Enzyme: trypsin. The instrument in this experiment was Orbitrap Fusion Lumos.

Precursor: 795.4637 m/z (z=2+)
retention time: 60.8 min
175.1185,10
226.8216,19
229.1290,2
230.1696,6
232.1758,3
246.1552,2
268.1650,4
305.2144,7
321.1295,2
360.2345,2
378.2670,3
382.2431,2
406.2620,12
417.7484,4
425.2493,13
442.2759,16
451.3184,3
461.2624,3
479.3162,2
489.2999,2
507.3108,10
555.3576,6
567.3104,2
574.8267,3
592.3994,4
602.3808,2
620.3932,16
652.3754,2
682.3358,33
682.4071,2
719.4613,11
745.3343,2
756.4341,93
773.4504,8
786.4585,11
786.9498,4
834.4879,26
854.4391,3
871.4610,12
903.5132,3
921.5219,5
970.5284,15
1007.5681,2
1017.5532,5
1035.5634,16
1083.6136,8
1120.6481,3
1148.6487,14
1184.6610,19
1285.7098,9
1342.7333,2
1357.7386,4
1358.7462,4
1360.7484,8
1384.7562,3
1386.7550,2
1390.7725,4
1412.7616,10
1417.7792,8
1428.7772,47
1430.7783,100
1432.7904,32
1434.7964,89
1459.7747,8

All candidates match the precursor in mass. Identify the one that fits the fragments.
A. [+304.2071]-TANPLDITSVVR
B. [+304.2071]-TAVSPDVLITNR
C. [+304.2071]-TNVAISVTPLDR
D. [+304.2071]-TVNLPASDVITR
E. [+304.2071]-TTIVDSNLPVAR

E
Ion types: b and y; matched: 3 for A, 3 for B, 3 for C, 3 for D and 17 for E.

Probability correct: 99%
Annotation: 175.1185 = y1; 229.1290 = y2-NH3; 246.1552 = y2; 268.1650 = int. PVA; 305.2144 = tag ion; 378.2670 = a1; 406.2620 = b1; 425.2493 = y4-NH3; 442.2759 = y4; 479.3162 = a2; 489.2999 = b2-H2O; 507.3108 = b2; 555.3576 = y5; 592.3994 = a3; 602.3808 = b3-H2O; 620.3932 = b3; 652.3754 = y6-NH3; 719.4613 = b4; 756.4341 = y7; 786.4585 = prec-H2O 2+; 786.9498 = prec-NH3 2+; 834.4879 = b5; 854.4391 = y8-NH3; 871.4610 = y8; 903.5132 = b6-H2O; 921.5219 = b6; 970.5284 = y9; 1007.5681 = a7; 1017.5532 = b7-H2O; 1035.5634 = b7; 1083.6136 = y10; 1120.6481 = a8; 1148.6487 = b8; 1184.6610 = y11